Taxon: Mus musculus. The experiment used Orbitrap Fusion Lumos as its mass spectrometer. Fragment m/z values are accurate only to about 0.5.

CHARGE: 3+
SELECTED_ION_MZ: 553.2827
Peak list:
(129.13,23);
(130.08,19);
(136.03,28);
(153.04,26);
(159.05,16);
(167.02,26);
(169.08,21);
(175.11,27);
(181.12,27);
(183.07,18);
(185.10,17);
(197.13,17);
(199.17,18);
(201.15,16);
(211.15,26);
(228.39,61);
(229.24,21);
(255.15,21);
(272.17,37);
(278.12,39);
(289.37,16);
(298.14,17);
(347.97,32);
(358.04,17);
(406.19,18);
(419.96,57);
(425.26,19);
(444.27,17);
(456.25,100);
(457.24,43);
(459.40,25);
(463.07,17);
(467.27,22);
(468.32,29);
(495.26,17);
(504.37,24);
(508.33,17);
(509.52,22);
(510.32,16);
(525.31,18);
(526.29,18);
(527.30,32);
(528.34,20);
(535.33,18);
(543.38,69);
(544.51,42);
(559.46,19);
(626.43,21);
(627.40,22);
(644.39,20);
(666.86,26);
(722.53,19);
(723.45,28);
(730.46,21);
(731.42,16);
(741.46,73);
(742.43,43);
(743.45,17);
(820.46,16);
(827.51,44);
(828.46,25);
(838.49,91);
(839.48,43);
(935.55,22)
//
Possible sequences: {"VQGTGVT[Phospho]PPPTPLGTR": "75%", "VQGT[Phospho]GVTPPPTPLGTR": "20%"}
Protein: Pyridoxal-dependent decarboxylase domain-containing protein 1 (Pdxdc1, Q99K01)
Position in protein: 681-696
Taxon: Mus musculus
Fragment annotation (first sequence): [(175.11, "y1+"), (543.38, "y5+"), (644.39, "y6+"), (741.46, "y7+"), (838.49, "y8+"), (419.96, "y8++"), (935.55, "y9+"), (468.32, "y9++"), (526.29, "y5-NH3+"), (626.43, "y6-H2O+"), (627.40, "y6-NH3+"), (211.15, "b2-NH3+"), (425.26, "b5-H2O+"), (509.52, "b11-H3PO4++"), (459.40, "b9++ or y9-H2O++"), (525.31, "b6-NH3+ or y5-H2O+"), (723.45, "y7-H2O+ or b7+"), (820.46, "b8+ or y8-H2O+"), (839.48, "y8+ 13C")]